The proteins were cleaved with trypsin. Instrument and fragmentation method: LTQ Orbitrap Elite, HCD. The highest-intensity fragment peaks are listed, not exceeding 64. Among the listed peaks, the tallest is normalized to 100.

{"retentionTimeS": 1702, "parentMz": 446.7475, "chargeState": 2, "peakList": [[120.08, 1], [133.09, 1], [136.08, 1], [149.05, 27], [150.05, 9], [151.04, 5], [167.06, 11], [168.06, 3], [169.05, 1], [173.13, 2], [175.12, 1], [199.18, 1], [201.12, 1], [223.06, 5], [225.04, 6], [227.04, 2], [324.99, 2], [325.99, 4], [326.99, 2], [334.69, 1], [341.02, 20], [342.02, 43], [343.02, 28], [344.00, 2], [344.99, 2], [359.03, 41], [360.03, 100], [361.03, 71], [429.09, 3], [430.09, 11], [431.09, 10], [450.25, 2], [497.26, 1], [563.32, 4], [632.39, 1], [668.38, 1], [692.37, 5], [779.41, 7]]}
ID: LSEIQFR
Assignment confidence: 90%
Chemical formula: C40H65N11O12
Theoretical neutral mass: 891.4814 Da
Precursor error: -1.1 ppm
Bond coverage: 5 of 6
Observed mass: 891.480 Da
Order not fixed by the main ion series: Q5-F6
Annotation: 175.12 is y1, 450.25 is y3, 563.32 is y4, 692.37 is y5, 779.41 is y6, 201.12 is b2, 173.13 is a2, 120.08 is F immonium